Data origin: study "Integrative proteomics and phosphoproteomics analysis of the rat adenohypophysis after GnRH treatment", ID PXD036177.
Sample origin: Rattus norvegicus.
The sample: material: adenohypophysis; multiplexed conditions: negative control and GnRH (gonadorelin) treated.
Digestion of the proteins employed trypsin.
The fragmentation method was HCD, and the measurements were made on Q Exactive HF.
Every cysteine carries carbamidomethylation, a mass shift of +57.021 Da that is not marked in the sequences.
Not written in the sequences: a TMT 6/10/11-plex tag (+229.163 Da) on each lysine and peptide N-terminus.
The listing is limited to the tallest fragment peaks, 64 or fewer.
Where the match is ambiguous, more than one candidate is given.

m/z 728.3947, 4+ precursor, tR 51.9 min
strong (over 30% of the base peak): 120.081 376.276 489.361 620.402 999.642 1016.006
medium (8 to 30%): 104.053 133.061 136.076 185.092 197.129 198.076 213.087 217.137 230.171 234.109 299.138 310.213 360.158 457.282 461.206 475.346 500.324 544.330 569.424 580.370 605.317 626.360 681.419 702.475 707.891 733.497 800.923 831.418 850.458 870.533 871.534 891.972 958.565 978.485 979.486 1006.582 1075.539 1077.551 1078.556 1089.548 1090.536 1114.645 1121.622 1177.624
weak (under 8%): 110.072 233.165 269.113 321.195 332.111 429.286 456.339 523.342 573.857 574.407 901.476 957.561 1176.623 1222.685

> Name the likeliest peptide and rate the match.
SINPLGGFVHYGEVTN[Deamidated]DFIMLK
Reliability: 85%

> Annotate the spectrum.
376.276 [y(1)], 489.361 [y(2)], 620.402 [y(3)], 733.497 [y(4)], 544.330 [b(3)], 1114.645 [b(9)], 626.360 [b(10)^2], 707.891 [b(11)^2], 800.923 [b(13)^2], 850.458 [b(14)^2], 1016.006 [b(17)^2], 1089.548 [b(18)^2], 891.972 [b(15)-H2O^2], 332.111 [internal TN[Deamidated]D], 104.053 [imm M], 110.072 [imm H], 120.081 [imm F], 136.076 [imm Y], 230.171 [whole tag]

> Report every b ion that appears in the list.
b3, b9, b10, b11, b13, b14, b17 and b18.

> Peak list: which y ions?
y1, y2, y3 and y4.

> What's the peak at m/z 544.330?
The ion at m/z 544.330 is b(3), corresponding to the first 3 residues (SIN), charge 1+.

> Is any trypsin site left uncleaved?
No, none.